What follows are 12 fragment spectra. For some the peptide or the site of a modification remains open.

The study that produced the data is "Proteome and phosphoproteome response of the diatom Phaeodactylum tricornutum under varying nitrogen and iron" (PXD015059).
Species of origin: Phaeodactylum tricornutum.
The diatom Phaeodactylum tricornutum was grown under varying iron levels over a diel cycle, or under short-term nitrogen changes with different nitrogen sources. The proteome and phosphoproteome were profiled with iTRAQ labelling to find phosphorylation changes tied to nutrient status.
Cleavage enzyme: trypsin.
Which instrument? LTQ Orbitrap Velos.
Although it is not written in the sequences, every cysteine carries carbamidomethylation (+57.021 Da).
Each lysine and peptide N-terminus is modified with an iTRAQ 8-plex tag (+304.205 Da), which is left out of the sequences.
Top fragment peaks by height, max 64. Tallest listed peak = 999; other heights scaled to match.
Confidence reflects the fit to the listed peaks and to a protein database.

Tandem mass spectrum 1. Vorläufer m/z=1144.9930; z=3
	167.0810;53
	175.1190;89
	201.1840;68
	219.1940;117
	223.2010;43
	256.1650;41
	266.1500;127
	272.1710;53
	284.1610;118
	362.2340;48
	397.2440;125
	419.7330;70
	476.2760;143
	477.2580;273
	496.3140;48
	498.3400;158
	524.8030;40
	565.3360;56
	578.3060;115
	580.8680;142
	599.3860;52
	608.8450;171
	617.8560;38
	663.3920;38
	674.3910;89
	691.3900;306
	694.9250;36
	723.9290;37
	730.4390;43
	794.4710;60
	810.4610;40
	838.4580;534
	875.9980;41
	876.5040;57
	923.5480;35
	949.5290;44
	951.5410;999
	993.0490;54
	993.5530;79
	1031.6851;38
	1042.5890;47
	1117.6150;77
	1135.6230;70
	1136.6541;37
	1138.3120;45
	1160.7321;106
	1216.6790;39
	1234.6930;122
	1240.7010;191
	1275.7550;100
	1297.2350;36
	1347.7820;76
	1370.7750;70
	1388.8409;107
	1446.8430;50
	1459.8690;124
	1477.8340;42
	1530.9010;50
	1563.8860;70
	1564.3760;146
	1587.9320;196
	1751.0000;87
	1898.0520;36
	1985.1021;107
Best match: GDTIFIPSVLVSFYGAALDEKTPLLR via the M+2 peak, confident, 99%
What each peak is: 951.5410 -> b6; 838.4580 -> b5; 691.3900 -> b4; 477.2580 -> b2; 1587.9320 -> y12; 1240.7010 -> y20^2+; 498.3400 -> y4; 580.8680 -> y7^2+; 266.1500 -> PSV-H2O internal; 397.2440 -> IPSV internal; 1459.8690 -> y10; 1234.6930 -> b9; 284.1610 -> PSV internal; 578.3060 -> b3; 1985.1021 -> y15; 1388.8409 -> y9; 1160.7321 -> y7; 1275.7550 -> y8; 175.1190 -> y1; 1751.0000 -> y13; 993.5530 -> y15^2+ isotope; 1117.6150 -> b8-H2O; 1347.7820 -> b10; 1135.6230 -> b8; 1370.7750 -> y22^2+; 794.4710 -> y12^2+; 876.5040 -> y13^2+ isotope; 993.0490 -> y15^2+; 599.3860 -> y5; 1530.9010 -> y11; 1446.8430 -> b11; 496.3140 -> PSVLV internal; 362.2340 -> b1; 1042.5890 -> y16^2+; 1138.3120 -> parent-H2O^3+; 949.5290 -> y14^2+; 730.4390 -> y10^2+; 1477.8340 -> y24^2+; 256.1650 -> AAL internal; 875.9980 -> y13^2+; 810.4610 -> a5; 1216.6790 -> b9-H2O; 663.3920 -> a4; 1031.6851 -> y6; 694.9250 -> y9^2+; 1898.0520 -> y14; 1297.2350 -> y21^2+; 923.5480 -> a6

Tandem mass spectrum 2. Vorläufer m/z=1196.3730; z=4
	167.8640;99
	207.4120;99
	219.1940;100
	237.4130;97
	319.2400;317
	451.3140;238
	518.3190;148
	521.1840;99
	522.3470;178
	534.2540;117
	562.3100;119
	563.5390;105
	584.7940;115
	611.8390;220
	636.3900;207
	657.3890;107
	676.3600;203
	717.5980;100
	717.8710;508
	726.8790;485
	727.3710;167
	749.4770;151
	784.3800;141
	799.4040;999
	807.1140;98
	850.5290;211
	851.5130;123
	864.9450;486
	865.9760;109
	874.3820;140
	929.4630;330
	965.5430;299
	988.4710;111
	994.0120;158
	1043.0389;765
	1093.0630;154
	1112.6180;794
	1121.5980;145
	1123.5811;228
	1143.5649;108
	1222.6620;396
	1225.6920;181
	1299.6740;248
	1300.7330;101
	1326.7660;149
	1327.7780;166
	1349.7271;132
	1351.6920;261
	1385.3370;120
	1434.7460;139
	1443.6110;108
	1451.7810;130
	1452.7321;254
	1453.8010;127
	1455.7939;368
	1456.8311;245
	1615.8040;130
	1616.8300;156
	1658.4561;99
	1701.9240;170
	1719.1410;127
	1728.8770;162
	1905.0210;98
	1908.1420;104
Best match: NVTFDELVETYLEQVVGLVDGGADVLM[Oxidation]VETIFDTLNAK via the M+1 peak, fairly confident, 90% or NVTFDELVETYLEQ[Deamidated]VVGLVDGGADVLM[Oxidation]VETIFDTLNAK, doubtful, 10%
What each peak is (first sequence): 1112.6180 -> y7; 1222.6620 -> b8; 1455.7939 -> y10; 965.5430 -> y6; 1351.6920 -> b9; 1452.7321 -> b10; 1299.6740 -> y22^2+; 451.3140 -> y1; 1123.5811 -> b7; 850.5290 -> y5; 636.3900 -> y3; 1225.6920 -> y8; 522.3470 -> y2; 1701.9240 -> y12; 1327.7780 -> y9 isotope; 1728.8770 -> b12; 749.4770 -> y4; 1326.7660 -> y9; 518.3190 -> b2; 1434.7460 -> b10-H2O; 1615.8040 -> b11; 534.2540 -> YLEQ internal

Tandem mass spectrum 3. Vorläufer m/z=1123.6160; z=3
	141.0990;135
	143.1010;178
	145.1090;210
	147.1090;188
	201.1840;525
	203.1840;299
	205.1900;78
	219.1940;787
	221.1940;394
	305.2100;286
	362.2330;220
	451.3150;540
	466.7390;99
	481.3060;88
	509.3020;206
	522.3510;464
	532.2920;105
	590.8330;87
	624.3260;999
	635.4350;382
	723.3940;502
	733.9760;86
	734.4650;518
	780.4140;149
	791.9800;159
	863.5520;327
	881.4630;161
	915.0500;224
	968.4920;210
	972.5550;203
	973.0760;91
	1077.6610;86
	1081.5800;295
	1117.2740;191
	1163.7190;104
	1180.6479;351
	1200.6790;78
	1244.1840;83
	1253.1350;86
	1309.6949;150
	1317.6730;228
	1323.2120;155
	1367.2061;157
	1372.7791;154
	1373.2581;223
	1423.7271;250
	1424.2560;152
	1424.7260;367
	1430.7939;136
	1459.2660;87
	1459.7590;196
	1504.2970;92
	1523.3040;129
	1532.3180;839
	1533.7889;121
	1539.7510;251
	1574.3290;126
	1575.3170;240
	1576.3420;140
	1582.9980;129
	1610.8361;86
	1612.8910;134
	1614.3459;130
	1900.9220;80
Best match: GFN[Deamidated]VGTSLVEDDFVDTAKEVLAK via the M+1 peak, fairly confident, 90%
What each peak is: 624.3260 -> b3; 451.3150 -> y1; 734.4650 -> y8^2+; 723.3940 -> b4; 522.3510 -> y2; 635.4350 -> y3; 1424.7260 -> b11; 1180.6479 -> b9; 863.5520 -> y5; 1081.5800 -> b8; 305.2100 -> cleaved tag; 1539.7510 -> b12; 1423.7271 -> b21^2+; 1317.6730 -> b19^2+; 915.0500 -> y11^2+; 362.2330 -> b1; 968.4920 -> b7; 509.3020 -> b2; 972.5550 -> y12^2+; 1459.7590 -> b22^2+ isotope; 1117.2740 -> parent-H2O^3+; 881.4630 -> b6; 791.9800 -> y9^2+; 1367.2061 -> b20^2+; 1323.2120 -> y19^2+; 1372.7791 -> y20^2+; 1309.6949 -> b10; 780.4140 -> b5; 481.3060 -> a2; 1459.2660 -> b22^2+; 1253.1350 -> b18^2+; 1244.1840 -> y17^2+; 1900.9220 -> b15; 1200.6790 -> y16^2+

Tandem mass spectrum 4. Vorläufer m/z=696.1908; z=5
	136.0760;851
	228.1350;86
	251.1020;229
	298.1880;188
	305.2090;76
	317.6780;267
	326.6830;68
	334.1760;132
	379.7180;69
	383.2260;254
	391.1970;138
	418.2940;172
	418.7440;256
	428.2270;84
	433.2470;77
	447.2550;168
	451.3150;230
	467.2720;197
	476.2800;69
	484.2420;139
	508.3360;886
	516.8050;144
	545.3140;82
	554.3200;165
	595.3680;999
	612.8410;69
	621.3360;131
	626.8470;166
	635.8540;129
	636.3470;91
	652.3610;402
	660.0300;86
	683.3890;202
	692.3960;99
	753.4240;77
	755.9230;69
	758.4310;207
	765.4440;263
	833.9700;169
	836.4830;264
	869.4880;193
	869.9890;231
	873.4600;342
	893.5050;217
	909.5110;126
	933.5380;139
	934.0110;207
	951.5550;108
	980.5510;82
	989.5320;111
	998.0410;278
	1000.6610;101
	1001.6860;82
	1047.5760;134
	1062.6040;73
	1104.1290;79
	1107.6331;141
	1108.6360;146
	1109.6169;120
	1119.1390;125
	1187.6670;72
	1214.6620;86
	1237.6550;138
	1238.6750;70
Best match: ISM[Dioxidation]LAVVGYLVQEAGVRLPGTIDYSGK, fairly confident, 85%
What each peak is: 595.3680 -> y3; 508.3360 -> y2; 136.0760 -> imm Y; 873.4600 -> y5; 998.0410 -> y16^2+; 869.9890 -> parent^4+; 451.3150 -> y1; 251.1020 -> YS internal; 934.0110 -> y15^2+; 758.4310 -> y4; 869.4880 -> y14^2+; 298.1880 -> y3^2+; 418.2940 -> b1; 833.9700 -> y13^2+; 1108.6360 -> b8 isotope; 1107.6331 -> b8; 933.5380 -> b6-H2O; 1047.5760 -> y17^2+; 334.1760 -> GYL internal; 621.3360 -> y9^2+; 1109.6169 -> b18-H2O^2+; 989.5320 -> y16-NH3^2+; 951.5550 -> b6; 228.1350 -> VQ internal; 428.2270 -> y5-H2O^2+; 305.2090 -> cleaved tag; 379.7180 -> y4^2+; 755.9230 -> y11^2+

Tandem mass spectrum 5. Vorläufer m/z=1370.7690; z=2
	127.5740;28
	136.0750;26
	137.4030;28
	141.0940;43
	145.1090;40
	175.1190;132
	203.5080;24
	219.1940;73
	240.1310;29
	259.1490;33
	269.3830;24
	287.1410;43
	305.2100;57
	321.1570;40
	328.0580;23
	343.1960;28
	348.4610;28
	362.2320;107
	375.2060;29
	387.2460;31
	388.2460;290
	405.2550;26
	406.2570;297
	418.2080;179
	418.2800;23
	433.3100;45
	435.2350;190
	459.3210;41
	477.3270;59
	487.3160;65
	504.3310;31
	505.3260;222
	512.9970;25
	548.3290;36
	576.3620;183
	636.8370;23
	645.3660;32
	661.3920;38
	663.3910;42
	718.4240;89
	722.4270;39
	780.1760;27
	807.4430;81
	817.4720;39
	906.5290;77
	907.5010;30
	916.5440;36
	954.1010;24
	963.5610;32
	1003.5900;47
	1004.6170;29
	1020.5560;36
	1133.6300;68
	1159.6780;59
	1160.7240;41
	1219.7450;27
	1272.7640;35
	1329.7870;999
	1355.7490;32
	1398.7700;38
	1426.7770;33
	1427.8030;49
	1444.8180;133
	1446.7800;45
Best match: TVASSGVGGLYN[Deamidated]GIGVSVVGIIPYR, fairly confident, 90%
What each peak is: 1329.7870 -> y13; 406.2570 -> b1; 505.3260 -> b2; 435.2350 -> y3; 576.3620 -> b3; 418.2080 -> y3-NH3; 1444.8180 -> y14; 175.1190 -> y1; 718.4240 -> y6; 807.4430 -> b6; 906.5290 -> b7; 1133.6300 -> b10; 487.3160 -> b2-H2O; 477.3270 -> a2; 1159.6780 -> y11; 305.2100 -> cleaved tag; 1427.8030 -> y14-NH3; 1003.5900 -> y9; 663.3910 -> b4; 321.1570 -> y2-NH3; 661.3920 -> y5; 1020.5560 -> b9; 548.3290 -> y4; 916.5440 -> y8; 1272.7640 -> y12; 1426.7770 -> y14-H2O; 343.1960 -> GVSV internal; 136.0750 -> imm Y

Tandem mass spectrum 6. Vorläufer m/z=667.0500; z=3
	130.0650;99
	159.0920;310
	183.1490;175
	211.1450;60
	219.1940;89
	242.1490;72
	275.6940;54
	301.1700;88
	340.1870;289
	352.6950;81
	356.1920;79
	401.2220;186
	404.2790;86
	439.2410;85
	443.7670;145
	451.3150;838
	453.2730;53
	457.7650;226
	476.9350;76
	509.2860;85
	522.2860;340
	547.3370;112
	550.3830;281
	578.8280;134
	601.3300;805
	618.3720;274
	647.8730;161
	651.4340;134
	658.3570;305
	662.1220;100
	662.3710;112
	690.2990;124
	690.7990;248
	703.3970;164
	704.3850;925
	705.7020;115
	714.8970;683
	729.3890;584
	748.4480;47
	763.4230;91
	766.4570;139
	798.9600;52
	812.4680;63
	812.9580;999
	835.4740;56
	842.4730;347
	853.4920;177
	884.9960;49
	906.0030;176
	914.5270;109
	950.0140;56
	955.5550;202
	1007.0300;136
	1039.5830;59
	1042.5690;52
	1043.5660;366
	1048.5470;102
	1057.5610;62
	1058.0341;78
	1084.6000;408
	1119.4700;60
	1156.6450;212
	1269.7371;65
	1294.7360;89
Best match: VN[Deamidated]GQPIELIQPESLR via the M+1 peak, fairly confident, 85%
What each peak is: 704.3850 -> b4; 601.3300 -> y5; 729.3890 -> y6; 1084.6000 -> y9; 1043.5660 -> b7; 842.4730 -> y7; 340.1870 -> PIE internal; 1156.6450 -> b8; 955.5550 -> y8; 647.8730 -> y11^2+; 914.5270 -> b6; 1294.7360 -> y11; 301.1700 -> y5^2+; 404.2790 -> b1; 356.1920 -> y6-H2O^2+; 1269.7371 -> b9; 453.2730 -> PIEL internal

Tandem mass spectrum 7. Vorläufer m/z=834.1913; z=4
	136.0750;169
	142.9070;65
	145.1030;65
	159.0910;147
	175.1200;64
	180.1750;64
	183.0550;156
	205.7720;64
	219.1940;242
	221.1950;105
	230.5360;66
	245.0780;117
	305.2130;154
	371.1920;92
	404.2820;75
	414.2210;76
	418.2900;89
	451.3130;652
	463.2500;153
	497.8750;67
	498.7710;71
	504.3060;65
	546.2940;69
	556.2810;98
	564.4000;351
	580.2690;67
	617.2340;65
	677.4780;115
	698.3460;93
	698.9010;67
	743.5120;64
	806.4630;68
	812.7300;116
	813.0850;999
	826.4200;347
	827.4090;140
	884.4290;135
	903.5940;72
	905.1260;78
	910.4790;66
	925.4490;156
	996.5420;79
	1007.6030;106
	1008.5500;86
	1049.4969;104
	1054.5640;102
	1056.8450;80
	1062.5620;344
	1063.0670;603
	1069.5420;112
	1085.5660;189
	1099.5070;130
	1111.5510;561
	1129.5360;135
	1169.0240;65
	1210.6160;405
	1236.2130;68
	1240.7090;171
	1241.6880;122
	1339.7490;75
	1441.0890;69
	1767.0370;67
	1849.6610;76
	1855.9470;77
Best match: YTEQVADVPAGNTCALVGVDQ[Deamidated]YLLK, leaning, 80% or YTEQVADVPAGN[Deamidated]TCALVGVDQYLLK, doubtful, 10%
What each peak is (first sequence): 451.3130 -> y1; 1063.0670 -> y17^2+ isotope; 1111.5510 -> b7; 1210.6160 -> b8; 564.4000 -> y2; 826.4200 -> b4; 1062.5620 -> y17^2+; 1240.7090 -> y8; 136.0750 -> imm Y; 305.2130 -> cleaved tag; 677.4780 -> y3; 371.1920 -> VGVD internal

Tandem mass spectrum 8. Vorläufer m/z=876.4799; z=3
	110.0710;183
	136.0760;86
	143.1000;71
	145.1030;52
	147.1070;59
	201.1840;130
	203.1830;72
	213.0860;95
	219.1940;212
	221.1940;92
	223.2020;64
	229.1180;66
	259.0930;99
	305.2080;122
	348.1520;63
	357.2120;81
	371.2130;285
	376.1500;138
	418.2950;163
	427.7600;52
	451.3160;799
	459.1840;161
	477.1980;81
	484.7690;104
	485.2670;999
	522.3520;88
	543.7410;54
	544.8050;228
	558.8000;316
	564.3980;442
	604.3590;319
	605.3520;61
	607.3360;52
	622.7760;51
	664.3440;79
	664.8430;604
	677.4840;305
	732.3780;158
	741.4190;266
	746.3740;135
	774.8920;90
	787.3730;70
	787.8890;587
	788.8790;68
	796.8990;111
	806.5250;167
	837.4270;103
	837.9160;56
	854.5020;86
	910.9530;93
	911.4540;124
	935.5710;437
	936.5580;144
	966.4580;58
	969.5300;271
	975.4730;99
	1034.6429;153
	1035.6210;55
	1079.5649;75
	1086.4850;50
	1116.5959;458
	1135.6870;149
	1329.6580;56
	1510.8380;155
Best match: IAN[Deamidated]HIDFPDYTVEELLK via the M+1 peak, fairly confident, 90%
What each peak is: 485.2670 -> b6^2+; 451.3160 -> y1; 664.8430 -> b9^2+; 787.8890 -> b11-H2O^2+; 1116.5959 -> b7; 564.3980 -> y2; 935.5710 -> y5; 604.3590 -> b3; 558.8000 -> b7^2+; 677.4840 -> y3; 371.2130 -> b4^2+; 969.5300 -> b6; 741.4190 -> b4; 110.0710 -> imm H; 806.5250 -> y4; 418.2950 -> b1; 1510.8380 -> y10; 1034.6429 -> y6; 1135.6870 -> y7; 376.1500 -> PDY internal; 746.3740 -> b10^2+; 911.4540 -> b13^2+ isotope; 796.8990 -> b11^2+; 837.4270 -> b12-H2O^2+; 975.4730 -> b14^2+; 259.0930 -> EE internal; 213.0860 -> PD internal; 910.9530 -> b13^2+; 854.5020 -> b5; 136.0760 -> imm Y; 477.1980 -> PDYT internal; 1079.5649 -> b16-H2O^2+; 229.1180 -> ID internal; 966.4580 -> b14-H2O^2+; 837.9160 -> b12-NH3^2+; 427.7600 -> b5^2+; 607.3360 -> b8^2+

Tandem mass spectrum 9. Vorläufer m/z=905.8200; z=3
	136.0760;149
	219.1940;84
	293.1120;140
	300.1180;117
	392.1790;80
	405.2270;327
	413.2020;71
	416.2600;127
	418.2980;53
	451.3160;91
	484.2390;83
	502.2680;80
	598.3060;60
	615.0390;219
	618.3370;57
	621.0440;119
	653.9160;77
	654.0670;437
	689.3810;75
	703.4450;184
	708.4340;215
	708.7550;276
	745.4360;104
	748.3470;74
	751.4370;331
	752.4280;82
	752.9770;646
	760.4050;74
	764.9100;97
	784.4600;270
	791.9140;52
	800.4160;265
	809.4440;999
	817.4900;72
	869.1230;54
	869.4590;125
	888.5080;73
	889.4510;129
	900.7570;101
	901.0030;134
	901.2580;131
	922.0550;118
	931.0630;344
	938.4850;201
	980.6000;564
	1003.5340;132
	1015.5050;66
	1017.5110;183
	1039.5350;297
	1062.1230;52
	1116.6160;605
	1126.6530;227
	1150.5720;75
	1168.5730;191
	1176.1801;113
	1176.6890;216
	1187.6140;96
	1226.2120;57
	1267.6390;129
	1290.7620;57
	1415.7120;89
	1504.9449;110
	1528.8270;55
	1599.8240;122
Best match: INVEQDLPSDLAVQEAAW[Oxidation]GLAR, fairly confident, 90%
What each peak is: 1116.6160 -> b7; 800.4160 -> y15^2+; 1017.5110 -> y9; 1003.5340 -> b6; 889.4510 -> y8; 416.2600 -> y4; 1599.8240 -> b12; 1187.6140 -> y11; 1415.7120 -> b10; 689.3810 -> y6; 760.4050 -> y7; 888.5080 -> b5; 618.3370 -> y5; 1528.8270 -> b11; 418.2980 -> b1

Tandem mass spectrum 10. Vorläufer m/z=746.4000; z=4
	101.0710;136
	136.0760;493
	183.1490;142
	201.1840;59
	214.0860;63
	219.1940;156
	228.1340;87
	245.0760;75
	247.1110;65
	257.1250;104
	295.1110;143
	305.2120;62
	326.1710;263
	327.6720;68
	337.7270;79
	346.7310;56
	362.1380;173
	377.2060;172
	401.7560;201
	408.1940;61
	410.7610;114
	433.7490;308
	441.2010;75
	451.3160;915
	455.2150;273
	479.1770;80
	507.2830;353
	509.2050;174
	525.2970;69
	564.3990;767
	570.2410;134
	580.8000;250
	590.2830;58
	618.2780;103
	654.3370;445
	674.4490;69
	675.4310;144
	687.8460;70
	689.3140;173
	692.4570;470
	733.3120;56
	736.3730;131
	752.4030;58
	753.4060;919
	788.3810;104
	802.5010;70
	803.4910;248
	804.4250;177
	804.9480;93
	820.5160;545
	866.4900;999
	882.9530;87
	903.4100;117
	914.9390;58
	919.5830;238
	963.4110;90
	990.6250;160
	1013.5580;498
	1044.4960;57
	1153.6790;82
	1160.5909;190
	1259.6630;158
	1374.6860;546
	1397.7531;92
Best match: GYEVLFM[Oxidation]VDPIDEYAVQQLK via the M+1 peak, confident, 99%
What each peak is: 866.4900 -> b5; 753.4060 -> b4; 451.3160 -> y1; 564.3990 -> y2; 1374.6860 -> b9; 820.5160 -> y4; 1013.5580 -> b6; 136.0760 -> imm Y; 692.4570 -> y3; 654.3370 -> b3; 507.2830 -> b2-H2O; 455.2150 -> PIDE internal; 326.1710 -> DPI internal; 803.4910 -> y4-NH3; 919.5830 -> y5; 1160.5909 -> b7; 509.2050 -> FM[Oxidation]VD internal; 362.1380 -> M[Oxidation]VD internal; 689.3140 -> PIDEYA internal; 990.6250 -> y6; 1259.6630 -> b8; 675.4310 -> y3-NH3; 295.1110 -> FM[Oxidation] internal; 101.0710 -> imm Q; 410.7610 -> y4^2+; 257.1250 -> QQ internal; 618.2780 -> PIDEY internal; 1397.7531 -> y9; 228.1340 -> VQ internal; 1153.6790 -> y7; 479.1770 -> DEYA internal; 245.0760 -> DE internal; 802.5010 -> y4-H2O; 525.2970 -> b2; 674.4490 -> y3-H2O; 247.1110 -> M[Oxidation]V internal; 305.2120 -> cleaved tag; 408.1940 -> LFM[Oxidation] internal; 346.7310 -> y3^2+

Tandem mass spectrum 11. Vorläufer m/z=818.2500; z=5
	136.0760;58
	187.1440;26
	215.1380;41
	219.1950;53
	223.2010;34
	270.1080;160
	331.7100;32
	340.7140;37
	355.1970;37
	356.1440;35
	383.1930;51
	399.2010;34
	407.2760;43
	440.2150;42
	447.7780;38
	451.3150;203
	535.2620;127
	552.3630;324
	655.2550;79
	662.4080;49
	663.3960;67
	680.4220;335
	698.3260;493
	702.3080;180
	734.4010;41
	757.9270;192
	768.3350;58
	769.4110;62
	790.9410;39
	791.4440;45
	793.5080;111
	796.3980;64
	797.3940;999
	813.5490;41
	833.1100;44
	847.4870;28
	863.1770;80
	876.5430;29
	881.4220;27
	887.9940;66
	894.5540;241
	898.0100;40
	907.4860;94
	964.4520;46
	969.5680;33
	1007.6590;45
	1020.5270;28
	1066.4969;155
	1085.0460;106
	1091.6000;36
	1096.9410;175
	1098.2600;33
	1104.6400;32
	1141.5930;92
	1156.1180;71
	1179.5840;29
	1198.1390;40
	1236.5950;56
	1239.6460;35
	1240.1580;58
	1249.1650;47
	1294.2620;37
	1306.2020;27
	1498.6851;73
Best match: DDYVPGDLGFDPLGLKPSDPEELITLQTK via the M+2 peak, confident, 99%
What each peak is: 797.3940 -> b4; 698.3260 -> b3; 680.4220 -> y3; 552.3630 -> y2; 894.5540 -> y5; 451.3150 -> y1; 1096.9410 -> y25^3+; 270.1080 -> PGD internal; 1066.4969 -> b7; 535.2620 -> b2; 793.5080 -> y4; 863.1770 -> y18^3+; 655.2550 -> PSDPEE internal; 1498.6851 -> b11; 1156.1180 -> b16^2+; 663.3960 -> y3-NH3; 887.9940 -> y13^2+; 1240.1580 -> b18-NH3^2+ isotope; 136.0760 -> imm Y; 1236.5950 -> b9; 383.1930 -> PGDL internal; 662.4080 -> y3-H2O; 440.2150 -> PGDLG internal; 813.5490 -> PLGLK internal; 215.1380 -> IT internal; 447.7780 -> y5^2+; 340.7140 -> y3^2+; 1294.2620 -> y18^2+; 356.1440 -> PEE internal; 1239.6460 -> b18-NH3^2+; 331.7100 -> y3-H2O^2+; 1179.5840 -> b8; 876.5430 -> y5-H2O; 187.1440 -> IT-CO internal

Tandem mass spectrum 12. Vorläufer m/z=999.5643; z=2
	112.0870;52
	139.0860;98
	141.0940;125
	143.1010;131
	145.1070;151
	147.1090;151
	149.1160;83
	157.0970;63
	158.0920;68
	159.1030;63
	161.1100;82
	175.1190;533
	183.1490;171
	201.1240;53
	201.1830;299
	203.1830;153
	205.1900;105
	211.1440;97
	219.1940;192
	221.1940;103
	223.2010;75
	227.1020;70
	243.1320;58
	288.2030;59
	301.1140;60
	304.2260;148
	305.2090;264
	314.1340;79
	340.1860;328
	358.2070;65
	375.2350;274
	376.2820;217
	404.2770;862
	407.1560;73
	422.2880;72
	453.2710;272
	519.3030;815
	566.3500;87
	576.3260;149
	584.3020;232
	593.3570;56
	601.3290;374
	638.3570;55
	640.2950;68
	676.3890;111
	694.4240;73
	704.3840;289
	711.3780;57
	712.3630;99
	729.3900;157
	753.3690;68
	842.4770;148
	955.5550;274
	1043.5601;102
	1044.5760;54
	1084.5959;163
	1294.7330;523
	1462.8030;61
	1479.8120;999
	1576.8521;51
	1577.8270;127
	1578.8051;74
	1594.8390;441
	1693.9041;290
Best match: VN[Deamidated]GQPIELIQPESLR, confident, 99%
What each peak is: 1479.8120 -> y13; 404.2770 -> b1; 519.3030 -> b2; 175.1190 -> y1; 1294.7330 -> y11; 1594.8390 -> y14; 601.3290 -> y5; 340.1860 -> PIE internal; 1693.9041 -> b13-NH3; 704.3840 -> b4; 375.2350 -> y3; 955.5550 -> y8; 453.2710 -> PIEL internal; 305.2090 -> cleaved tag; 584.3020 -> y5-NH3; 376.2820 -> a1; 183.1490 -> PI-CO internal; 1084.5959 -> y9; 729.3900 -> y6; 576.3260 -> b3; 842.4770 -> y7; 1577.8270 -> y14-NH3; 676.3890 -> a4; 1043.5601 -> b7; 712.3630 -> y6-NH3; 211.1440 -> PI internal; 566.3500 -> PIELI internal; 314.1340 -> PES internal; 227.1020 -> PE internal; 158.0920 -> y1-NH3; 358.2070 -> y3-NH3; 1462.8030 -> y13-NH3; 301.1140 -> N[Deamidated]GQ internal; 288.2030 -> y2; 243.1320 -> IE internal; 711.3780 -> y6-H2O; 201.1240 -> SL internal; 112.0870 -> imm R-NH3; 1576.8521 -> y14-H2O